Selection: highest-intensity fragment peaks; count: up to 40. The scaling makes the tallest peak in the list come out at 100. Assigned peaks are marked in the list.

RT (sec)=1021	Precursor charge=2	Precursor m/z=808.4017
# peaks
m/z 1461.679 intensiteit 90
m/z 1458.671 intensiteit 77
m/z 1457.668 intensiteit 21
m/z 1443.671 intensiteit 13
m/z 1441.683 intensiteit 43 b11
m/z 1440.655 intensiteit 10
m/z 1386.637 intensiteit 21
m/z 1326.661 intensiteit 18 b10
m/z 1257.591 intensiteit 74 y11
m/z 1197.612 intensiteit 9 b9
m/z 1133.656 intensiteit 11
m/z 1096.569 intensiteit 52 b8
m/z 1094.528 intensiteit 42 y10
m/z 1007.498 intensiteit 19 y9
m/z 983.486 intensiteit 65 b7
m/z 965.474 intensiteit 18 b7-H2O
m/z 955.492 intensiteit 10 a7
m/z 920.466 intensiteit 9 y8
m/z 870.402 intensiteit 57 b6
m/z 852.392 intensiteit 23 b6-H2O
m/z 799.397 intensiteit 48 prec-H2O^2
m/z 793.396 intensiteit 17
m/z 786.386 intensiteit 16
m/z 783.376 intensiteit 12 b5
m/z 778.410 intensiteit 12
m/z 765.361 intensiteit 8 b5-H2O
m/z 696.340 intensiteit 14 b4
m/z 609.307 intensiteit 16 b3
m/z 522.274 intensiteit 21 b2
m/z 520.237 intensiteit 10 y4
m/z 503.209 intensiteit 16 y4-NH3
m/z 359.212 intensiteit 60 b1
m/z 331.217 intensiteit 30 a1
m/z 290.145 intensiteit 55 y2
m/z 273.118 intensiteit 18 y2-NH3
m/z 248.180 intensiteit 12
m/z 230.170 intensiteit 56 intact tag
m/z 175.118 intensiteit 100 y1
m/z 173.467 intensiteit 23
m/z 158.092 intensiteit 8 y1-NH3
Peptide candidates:
1. (tmt)-EYSSSSLITEDR - 99%
Modified residues: a TMT 6/10/11-plex tag on the N-terminus
Chemical formula: C65[13C]4H111N16[15N]O27
Theoretical neutral mass: 1614.7940 Da
Precursor error: -3.2 ppm
Matched intensity: 74%
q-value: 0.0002
From protein: Phosphoglycerate mutase-like protein (CTHT_0035340, G0S6R6)
Protein positions: 568-579
Protein's organism: Chaetomium thermophilum
Neutral mass: 1614.789 Da
Residues the ladder does not order: none

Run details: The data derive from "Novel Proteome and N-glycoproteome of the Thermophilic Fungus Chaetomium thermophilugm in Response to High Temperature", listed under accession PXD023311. The sample material stems from Thermochaetoides thermophila. enzyme=trypsin. Acquired on Q Exactive Plus with HCD.